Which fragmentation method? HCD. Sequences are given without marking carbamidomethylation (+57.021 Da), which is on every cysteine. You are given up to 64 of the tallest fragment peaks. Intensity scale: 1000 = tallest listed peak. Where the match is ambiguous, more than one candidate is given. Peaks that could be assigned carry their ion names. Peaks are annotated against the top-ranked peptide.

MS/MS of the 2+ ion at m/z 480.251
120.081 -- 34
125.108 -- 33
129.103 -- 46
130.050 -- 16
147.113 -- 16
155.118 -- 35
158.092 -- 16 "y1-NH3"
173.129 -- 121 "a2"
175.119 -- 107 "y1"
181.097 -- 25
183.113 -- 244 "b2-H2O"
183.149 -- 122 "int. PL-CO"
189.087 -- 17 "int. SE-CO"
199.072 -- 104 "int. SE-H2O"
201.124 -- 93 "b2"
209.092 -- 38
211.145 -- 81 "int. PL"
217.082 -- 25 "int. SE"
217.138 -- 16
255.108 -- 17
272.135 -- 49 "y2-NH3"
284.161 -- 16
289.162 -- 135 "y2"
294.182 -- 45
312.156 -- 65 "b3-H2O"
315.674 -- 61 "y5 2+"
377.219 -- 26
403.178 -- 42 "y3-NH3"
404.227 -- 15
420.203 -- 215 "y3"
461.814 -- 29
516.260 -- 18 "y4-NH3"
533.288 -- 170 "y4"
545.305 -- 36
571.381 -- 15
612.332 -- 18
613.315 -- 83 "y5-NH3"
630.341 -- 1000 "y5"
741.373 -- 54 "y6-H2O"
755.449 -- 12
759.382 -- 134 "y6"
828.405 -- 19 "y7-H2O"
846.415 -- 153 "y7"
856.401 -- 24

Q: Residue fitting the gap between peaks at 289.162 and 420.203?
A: Taking the difference yields 131.041, in agreement with methionine (M), residue mass 131.040.

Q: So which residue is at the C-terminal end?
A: R, arginine.

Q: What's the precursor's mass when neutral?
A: Mass (neutral) 958.487 Da, computed as (m/z − 1.00728) × 2.

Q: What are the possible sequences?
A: LSEPLMNR [firm]

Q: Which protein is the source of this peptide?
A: FAST kinase domain-containing protein 4 (TBRG4, Q969Z0), residues 234 to 241.

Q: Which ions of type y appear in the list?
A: y1, y2, y3, y4, y5, y6 and y7.

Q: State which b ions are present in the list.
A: b2.

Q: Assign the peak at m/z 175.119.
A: The peak at m/z 175.119 comes from y1, that is, the last residue (R), charge 1+.